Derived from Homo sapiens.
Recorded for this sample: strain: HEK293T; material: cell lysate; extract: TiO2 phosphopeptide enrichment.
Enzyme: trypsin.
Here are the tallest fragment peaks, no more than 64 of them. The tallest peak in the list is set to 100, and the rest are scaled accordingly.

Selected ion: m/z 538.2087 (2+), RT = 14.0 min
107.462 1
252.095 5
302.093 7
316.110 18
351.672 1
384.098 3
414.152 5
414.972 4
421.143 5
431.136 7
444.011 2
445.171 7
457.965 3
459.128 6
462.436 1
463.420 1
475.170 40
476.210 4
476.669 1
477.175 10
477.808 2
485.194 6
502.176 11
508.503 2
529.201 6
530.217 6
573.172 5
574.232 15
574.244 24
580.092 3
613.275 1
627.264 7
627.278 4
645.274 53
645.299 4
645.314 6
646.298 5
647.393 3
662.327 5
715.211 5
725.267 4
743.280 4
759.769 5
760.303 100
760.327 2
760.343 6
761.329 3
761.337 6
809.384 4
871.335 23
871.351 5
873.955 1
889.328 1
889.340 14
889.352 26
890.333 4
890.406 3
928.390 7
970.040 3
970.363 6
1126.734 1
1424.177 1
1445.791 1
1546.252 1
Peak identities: y3+ (475.17); y4+ (574.24); y5+ (645.27); y6+ (760.30); y7+ (889.34); y7++ (445.17); b3+ (316.11); b4+ (431.14); b5+ (502.18); y6-NH3+ (743.28); y7-H2O+ (871.34); precursor-H2O++ (529.20)
ID: DAEDAVY(+79.97)GR
Assignment confidence: 99%
Modifications: phosphorylation on Y7
Calculated mass: 1074.4019 Da
Precursor mass error: +0.9 ppm
Cleavages seen: 5 of 8
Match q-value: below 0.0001
Organism: Homo sapiens
Residues the ladder does not order: D1-A2, Y7-R9